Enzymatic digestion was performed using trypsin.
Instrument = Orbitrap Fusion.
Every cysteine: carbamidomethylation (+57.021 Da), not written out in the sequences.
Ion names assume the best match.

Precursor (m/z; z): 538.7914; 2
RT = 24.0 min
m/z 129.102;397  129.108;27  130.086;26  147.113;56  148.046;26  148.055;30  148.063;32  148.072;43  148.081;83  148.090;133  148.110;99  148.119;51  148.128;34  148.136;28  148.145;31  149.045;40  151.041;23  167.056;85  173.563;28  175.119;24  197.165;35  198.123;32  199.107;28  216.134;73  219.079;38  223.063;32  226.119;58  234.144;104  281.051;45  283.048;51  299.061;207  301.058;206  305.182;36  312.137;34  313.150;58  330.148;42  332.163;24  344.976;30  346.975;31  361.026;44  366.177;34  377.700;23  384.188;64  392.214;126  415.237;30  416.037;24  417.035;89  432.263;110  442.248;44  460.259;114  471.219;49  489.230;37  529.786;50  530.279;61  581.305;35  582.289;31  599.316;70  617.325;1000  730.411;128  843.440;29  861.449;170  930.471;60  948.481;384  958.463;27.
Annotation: {"y1": 147.113, "y2": 234.144, "y3": 305.182, "y4": 392.214, "y6": 617.325, "y7": 730.411, "y8": 861.449, "y9": 948.481, "b2": 216.134, "b4": 460.259, "b8": 843.440, "b9": 930.471, "y1-H2O": 129.102, "y1-NH3": 130.086, "y6-H2O": 599.316, "b2-H2O": 198.123, "b2-NH3": 199.107, "b3-NH3": 330.148, "b4-H2O": 442.248, "b7-H2O 2+": 377.700, "a4": 432.263, "precursor-H2O 2+": 529.786, "precursor-NH3 2+": 530.279, "SM internal": 219.079, "PQ internal": 226.119, "PQS internal": 313.150, "SMI internal": 332.163, "PQSA internal": 384.188, "PQSAS internal": 471.219}
Candidate: KSMIPQSASK [very strong]
Chemical formula: C45H81N13O15S; Calculated monoisotopic mass: 1075.5696 Da; Explained intensity: 65%; Bond coverage: 8 of 9; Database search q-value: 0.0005; Observed mass: 1075.568 Da